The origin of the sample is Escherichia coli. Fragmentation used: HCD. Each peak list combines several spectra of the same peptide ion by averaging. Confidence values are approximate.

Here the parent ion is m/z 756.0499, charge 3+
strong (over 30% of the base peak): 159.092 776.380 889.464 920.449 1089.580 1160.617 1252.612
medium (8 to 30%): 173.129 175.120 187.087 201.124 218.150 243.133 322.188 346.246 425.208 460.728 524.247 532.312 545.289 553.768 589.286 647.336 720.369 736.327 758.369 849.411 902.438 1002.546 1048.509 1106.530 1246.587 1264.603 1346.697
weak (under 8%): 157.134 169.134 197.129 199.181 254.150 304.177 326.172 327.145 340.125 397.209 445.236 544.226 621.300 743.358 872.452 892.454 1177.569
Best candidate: ALHSDPVEAWASIIEDADKAK
Confidence: almost certain, 99%
Lower-ranked matches: none
Modified residues: none
Cleavages seen: 15 of 20
From protein: Respiratory nitrate reductase 1 alpha chain (narG, P09152)
Peak identities: a2 at 157.13, immonium W at 159.09, internal PV-CO at 169.13, internal PV at 197.13, y2-NH3 at 201.12, y2 at 218.15, internal IE at 243.13, b3-H2O at 304.18, b3 at 322.19, internal PVE at 326.17, internal HSD at 340.13, y3 at 346.25, internal PVEA at 397.21, b8++ at 425.21, y8++ at 445.24, b9++ at 460.73, b5 at 524.25, y5 at 532.31, y10++ at 545.29, b10++ at 553.77, b11++ at 589.29, b6 at 621.30, y6 at 647.34, b7 at 720.37, y7-H2O at 758.37, y7 at 776.38, b8 at 849.41, y8 at 889.46, a9 at 892.45, b9-H2O at 902.44, b9 at 920.45, y9 at 1002.55, y10 at 1089.58, b10 at 1106.53, y11 at 1160.62, b11 at 1177.57, b12-H2O at 1246.59, b12 at 1264.60, y12 at 1346.70